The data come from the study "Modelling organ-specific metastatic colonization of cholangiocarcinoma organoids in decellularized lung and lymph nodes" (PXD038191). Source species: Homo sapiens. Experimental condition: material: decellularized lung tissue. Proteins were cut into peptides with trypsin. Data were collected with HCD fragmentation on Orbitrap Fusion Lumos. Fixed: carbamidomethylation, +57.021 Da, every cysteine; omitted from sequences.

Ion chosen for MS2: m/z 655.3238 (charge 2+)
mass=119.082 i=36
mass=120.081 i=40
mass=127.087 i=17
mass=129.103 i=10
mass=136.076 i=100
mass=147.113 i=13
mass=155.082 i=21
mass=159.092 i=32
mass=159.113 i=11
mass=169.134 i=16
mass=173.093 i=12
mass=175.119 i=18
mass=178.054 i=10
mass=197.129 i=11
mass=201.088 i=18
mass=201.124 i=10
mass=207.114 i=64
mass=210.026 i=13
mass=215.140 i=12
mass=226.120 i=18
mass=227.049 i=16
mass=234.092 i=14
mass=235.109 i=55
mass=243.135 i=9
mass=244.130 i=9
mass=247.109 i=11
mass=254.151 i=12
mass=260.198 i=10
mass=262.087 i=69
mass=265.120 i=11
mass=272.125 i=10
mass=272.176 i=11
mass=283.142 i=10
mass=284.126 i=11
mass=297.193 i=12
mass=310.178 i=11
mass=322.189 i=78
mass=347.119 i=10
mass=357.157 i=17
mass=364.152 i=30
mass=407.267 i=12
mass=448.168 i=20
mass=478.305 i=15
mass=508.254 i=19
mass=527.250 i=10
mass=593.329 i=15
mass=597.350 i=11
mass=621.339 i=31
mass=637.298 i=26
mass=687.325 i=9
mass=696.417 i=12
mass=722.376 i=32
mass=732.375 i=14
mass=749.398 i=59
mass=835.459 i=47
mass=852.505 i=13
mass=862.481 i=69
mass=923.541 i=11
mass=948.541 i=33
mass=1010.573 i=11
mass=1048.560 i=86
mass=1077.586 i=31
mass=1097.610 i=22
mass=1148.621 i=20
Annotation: 175.12: y1 | 322.19: y2 | 508.25: y4 | 621.34: y5 | 749.40: y6 | 862.48: y7 | 1048.56: y8 | 262.09: b2 | 448.17: b3 | 732.38: y6-NH3 | 234.09: a2 | 120.08: Imm-F | 159.09: Imm-W
Plausible peptides:
1) TCWLQLADFR [0.99]
Mods: only the fixed ones
Formula: C59H88N16O16S
Calculated mass: 1308.6285 Da
Precursor mass error: +3.5 ppm
Intensity explained: 36%
Cleavages seen: 7 of 9
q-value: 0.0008
Protein match: Protein Wnt-5a (WNT5A, P41221)
Residues: 251-260
Residues whose order the peaks leave open: T1-C2, A7-D8
Probably co-isolated: EAAFVYAISSAGVVHAITR (3+), giving 201.09: b2 | 272.13: b3 | 597.35: y5 | 696.42: y6 | 852.51: y8 | 923.54: y9 | 1010.57: y10 | 1097.61: y11